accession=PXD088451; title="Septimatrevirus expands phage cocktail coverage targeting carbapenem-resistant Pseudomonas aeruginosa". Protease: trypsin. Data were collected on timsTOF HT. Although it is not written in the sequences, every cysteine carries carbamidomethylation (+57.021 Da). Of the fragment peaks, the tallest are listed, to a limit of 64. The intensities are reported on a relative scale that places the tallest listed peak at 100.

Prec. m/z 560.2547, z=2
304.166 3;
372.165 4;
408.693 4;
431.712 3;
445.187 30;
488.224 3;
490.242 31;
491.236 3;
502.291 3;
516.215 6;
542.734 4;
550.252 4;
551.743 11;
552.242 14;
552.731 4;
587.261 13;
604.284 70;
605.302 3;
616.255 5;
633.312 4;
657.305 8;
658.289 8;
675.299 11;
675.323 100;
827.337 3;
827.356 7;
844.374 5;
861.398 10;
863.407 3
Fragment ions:
y2: 304.166
y3: 490.242
y4: 604.284
y5: 675.323
y6: 861.398
b3: 445.187
y4-NH3: 587.261
y5-H2O: 657.305
y5-NH3: 658.289
y6-NH3: 844.374
prec-NH3^2: 551.743
int. WAN: 372.165
prec-NH3^2 M+1: 552.242
What it could be: {"[-17.0265]-QFWANWER": "99%"}
Modifications: cyclisation to pyroglutamate on the N-terminus
Formula: C54H66N14O13
Explained intensity: 81%
Bond coverage: 5 of 7
From protein: Uncharacterized protein (A0A6M4B741)
Location: 41-48